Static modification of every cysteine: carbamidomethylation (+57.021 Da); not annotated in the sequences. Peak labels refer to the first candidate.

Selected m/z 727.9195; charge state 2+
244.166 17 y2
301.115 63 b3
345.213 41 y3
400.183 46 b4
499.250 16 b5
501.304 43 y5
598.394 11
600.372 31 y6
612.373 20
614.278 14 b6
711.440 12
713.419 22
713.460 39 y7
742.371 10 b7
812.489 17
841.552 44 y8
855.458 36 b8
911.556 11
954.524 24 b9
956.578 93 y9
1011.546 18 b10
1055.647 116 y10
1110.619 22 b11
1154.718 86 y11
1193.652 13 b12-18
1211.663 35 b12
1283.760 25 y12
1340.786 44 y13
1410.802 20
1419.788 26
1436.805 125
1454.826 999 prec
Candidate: NGEVVDKLVGVTPK, confident, 99%
Modified residues: none; Molecular formula: C64H111N17O21; Calculated monoisotopic mass: 1453.8140 Da; Mass error: +7.1 ppm; Intensity explained: 88%; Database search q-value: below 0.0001

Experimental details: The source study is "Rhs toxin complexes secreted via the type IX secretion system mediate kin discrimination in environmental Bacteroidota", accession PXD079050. organism=Chryseobacterium nematophagum. Sample conditions: material: culture supernatant (secreted proteins); time: overnight culture; extract: TCA precipitation. The protein sample was treated with trypsin for digestion. Instrument = timsTOF HT.